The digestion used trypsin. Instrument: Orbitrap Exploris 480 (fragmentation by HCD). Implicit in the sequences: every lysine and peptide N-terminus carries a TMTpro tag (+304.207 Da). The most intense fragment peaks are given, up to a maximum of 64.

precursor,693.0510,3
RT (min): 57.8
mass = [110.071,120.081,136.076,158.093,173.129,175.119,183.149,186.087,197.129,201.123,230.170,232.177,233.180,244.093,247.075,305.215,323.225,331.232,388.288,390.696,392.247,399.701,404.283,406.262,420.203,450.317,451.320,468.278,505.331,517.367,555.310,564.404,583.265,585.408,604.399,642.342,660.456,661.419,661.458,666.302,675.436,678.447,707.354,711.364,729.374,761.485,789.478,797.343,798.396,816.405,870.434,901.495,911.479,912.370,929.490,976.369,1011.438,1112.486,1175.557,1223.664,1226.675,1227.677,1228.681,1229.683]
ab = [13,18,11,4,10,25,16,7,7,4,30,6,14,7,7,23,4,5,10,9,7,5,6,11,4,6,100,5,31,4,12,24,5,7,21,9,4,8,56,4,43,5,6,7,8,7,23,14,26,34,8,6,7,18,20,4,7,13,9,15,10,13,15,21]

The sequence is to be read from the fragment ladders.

Precursor m/z = 693.0510, charge = 3+, neutral mass = 2076.131 Da.

For the y series, read from the C-terminus and start from water plus a proton (19.018):
y1 451.320: +432.302 = K(+304.21)
y2 564.404: +113.084 = L/I
y3 661.458: +97.054 = P
Remainder from the last y ion to MH+: 1415.68 = an unassigned stretch

In the b series, reading runs from the N-terminus and begins at a proton (1.007):
b1 392.247: +391.240 = S with the terminal +304.21
b2 555.310: +163.063 = Y
b3 642.342: +87.032 = S
b4 729.374: +87.032 = S
b5 816.405: +87.031 = S
b6 929.490: +113.085 = L/I
b8 1175.557: +246.067 = a gap that could be D + M

Between the cleavages of b 1175.557 and y 661.458, by the precursor mass: 241.13 = a gap that could be L/I + Q

From these steps alone: SYSSSL[gap 246.067][gap 241.13]PLK. Read L as L or I.

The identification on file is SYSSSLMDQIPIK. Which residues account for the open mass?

- MD: calculated 246.067, observed 246.067
- QI: calculated 241.143, observed 241.13
Calculated mass 2076.142 Da; observed 2076.131 Da.

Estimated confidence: 99%
Matched peaks:
| m/z | ion |
|---|---|
| 136.076 | immonium Y |
| 305.215 | intact tag |
| 331.232 | y3^2 |
| 392.247 | b1 |
| 451.320 | y1 |
| 555.310 | b2 |
| 564.404 | y2 |
| 642.342 | b3 |
| 661.458 | y3 |
| 711.364 | b4-H2O |
| 729.374 | b4 |
| 798.396 | b5-H2O |
| 816.405 | b5 |
| 901.495 | a6 |
| 911.479 | b6-H2O |
| 929.490 | b6 |
| 1175.557 | b8 |